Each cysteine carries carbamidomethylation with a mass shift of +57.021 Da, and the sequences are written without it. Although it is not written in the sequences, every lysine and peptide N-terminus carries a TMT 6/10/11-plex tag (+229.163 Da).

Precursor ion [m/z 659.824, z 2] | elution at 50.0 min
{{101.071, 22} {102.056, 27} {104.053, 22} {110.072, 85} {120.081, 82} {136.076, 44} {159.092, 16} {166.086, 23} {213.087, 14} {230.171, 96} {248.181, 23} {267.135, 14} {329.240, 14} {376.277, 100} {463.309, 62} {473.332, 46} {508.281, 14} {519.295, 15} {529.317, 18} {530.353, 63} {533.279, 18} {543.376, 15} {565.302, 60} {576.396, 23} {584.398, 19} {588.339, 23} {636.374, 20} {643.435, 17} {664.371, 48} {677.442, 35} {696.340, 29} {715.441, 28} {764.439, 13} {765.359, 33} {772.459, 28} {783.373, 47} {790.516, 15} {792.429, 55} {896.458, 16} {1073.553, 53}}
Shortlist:
- FMGVQMETF, high, 99%
PTMs: only the fixed ones
Chemical formula: C57[13C]4H92N11[15N]O16S2
Theoretical neutral mass: 1317.6300 Da
Backbone bonds with an ion: 6 of 8
Taxon: Homo sapiens
Residues the ladder does not order: F1-M2, M6-E7
Fragment annotation:
- Q immonium, 101.071
- E immonium, 102.056
- M immonium, 104.053
- F immonium, 120.081
- y1, 166.086
- tag ion, 230.171
- y2, 267.135
- b2, 508.281
- b3, 565.302
- a4, 636.374
- b4, 664.371
- a5, 764.439
- b5, 792.429

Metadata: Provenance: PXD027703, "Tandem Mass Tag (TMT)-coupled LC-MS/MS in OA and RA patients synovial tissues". The analysed material came from Homo sapiens. Conditions of this sample: run type: fraction series; material: synovial tissue; mixed groups: rheumatoid arthritis pools and osteoarthritis pools; extract: high pH reversed-phase peptide fraction. Enzymatic digestion was performed using trypsin. The mass spectrometer used was Q Exactive, with HCD as the fragmentation method.